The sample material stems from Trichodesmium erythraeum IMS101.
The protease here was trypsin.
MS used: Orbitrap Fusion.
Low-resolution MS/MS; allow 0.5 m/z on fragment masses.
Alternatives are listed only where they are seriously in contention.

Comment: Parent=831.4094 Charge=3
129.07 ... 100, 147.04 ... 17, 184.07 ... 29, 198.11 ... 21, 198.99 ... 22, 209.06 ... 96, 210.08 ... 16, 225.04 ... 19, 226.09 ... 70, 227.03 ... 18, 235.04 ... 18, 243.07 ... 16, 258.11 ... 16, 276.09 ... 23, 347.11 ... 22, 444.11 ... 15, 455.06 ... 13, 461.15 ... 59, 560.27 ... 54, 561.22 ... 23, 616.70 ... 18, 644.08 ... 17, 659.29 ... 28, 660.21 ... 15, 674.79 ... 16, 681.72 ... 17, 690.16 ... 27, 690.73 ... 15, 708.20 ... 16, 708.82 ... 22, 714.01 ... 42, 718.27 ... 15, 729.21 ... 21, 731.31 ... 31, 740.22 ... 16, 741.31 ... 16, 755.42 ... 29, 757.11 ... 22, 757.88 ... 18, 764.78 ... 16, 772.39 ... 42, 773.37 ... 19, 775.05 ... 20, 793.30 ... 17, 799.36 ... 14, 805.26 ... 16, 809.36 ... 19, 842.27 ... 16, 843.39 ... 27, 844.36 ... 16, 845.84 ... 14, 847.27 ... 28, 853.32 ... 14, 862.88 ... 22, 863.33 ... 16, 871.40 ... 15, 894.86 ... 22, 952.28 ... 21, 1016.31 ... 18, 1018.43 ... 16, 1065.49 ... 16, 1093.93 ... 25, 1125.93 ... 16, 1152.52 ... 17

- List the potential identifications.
  NKPTYTPHM(+15.99)DTGDFVIVVNAEK
Confidence: 0.99

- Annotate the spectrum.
  129.07 -> y1-H2O, 147.04 -> y1, 225.04 -> b2-H2O, 226.09 -> b2-NH3, 243.07 -> b2, 258.11 -> y2-H2O, 276.09 -> y2, 347.11 -> y3, 444.11 -> y4-NH3, 461.15 -> y4, 560.27 -> y5, 561.22 -> y5 13C, 659.29 -> y6, 660.21 -> y6 13C, 755.42 -> y7-NH3, 772.39 -> y7, 773.37 -> y7 13C, 845.84 -> y15++, 871.40 -> y8, 894.86 -> y16++, 1018.43 -> y9, 1125.93 -> y20++

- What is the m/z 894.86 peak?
  The peak at m/z 894.86 is the ion y16++, which here means the last 16 residues (PHMDTGDFVIVVNAEK), charge 2+.